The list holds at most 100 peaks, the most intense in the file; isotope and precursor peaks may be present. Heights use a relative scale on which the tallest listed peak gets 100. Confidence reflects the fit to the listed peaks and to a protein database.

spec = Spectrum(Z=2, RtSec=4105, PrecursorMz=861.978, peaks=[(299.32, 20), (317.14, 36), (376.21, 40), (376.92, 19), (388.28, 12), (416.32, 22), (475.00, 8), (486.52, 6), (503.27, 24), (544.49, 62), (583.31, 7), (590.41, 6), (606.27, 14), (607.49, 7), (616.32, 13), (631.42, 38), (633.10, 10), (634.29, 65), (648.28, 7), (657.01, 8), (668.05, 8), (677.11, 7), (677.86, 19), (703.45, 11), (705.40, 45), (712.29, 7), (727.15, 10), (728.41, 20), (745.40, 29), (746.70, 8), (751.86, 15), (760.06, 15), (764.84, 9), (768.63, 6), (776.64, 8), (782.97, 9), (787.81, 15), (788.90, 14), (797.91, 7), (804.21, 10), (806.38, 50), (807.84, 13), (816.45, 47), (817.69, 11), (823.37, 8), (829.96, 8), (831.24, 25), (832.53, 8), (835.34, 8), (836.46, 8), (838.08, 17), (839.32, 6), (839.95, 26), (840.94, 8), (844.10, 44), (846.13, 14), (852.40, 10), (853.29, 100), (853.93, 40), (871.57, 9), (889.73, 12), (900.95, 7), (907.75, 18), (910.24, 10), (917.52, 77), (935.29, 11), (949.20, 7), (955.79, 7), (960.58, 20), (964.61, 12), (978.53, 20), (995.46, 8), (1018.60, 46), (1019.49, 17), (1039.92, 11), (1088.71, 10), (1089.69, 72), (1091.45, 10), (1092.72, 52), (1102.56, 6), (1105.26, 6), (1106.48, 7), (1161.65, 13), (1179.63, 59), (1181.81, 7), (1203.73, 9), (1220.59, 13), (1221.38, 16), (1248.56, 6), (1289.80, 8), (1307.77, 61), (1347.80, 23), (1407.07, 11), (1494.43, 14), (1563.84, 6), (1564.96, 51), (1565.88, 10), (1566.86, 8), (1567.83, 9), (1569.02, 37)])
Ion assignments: b1 at 317.14; y1 at 376.21; a2 at 388.28; b2 at 416.32; b3 at 503.27; y3 at 544.49; a4 at 606.27; b4-H2O at 616.32; y4 at 631.42; b4 at 634.29; b5 at 705.40; y5-NH3 at 728.41; y5 at 745.40; b6 at 806.38; y6 at 816.45; precursor-H2O++ at 853.29; precursor-NH3++ at 853.93; y7 at 917.52; b8-H2O at 960.58; b8 at 978.53; y8 at 1018.60; y8 iso1 at 1019.49; y9 at 1089.69; b9 at 1092.72; b10-H2O at 1161.65; b10 at 1179.63; y10-NH3 at 1203.73; y10 at 1220.59; y11-H2O at 1289.80; y11 at 1307.77; b12 at 1347.80
Candidates, best first: {"(tmt)-SVSMATTANSPAK(tmt)": 0.99}
PTMs: a TMT 6/10/11-plex tag on the N-terminus and a TMT 6/10/11-plex tag on K13; Elemental formula: C67[13C]8H129N17[15N]2O24S; Calculated monoisotopic mass: 1721.9388 Da; Intensity explained: 58%; Measured neutral mass: 1721.941 Da; Peptide ends: one end was not made by the enzyme

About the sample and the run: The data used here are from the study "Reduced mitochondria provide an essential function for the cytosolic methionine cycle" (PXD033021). The biological source of the sample is Paratrimastix pyriformis. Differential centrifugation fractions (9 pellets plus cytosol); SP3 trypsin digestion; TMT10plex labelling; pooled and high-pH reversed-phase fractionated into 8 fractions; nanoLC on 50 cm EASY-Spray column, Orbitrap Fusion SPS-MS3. Sample conditions: material: cells; tmt channels: differential centrifugation subcellular fractions (LOPIT). Proteolysis was carried out with trypsin. Run on Orbitrap Fusion, fragmented with CID. Fragment masses are of low resolution, good to about 0.5 m/z.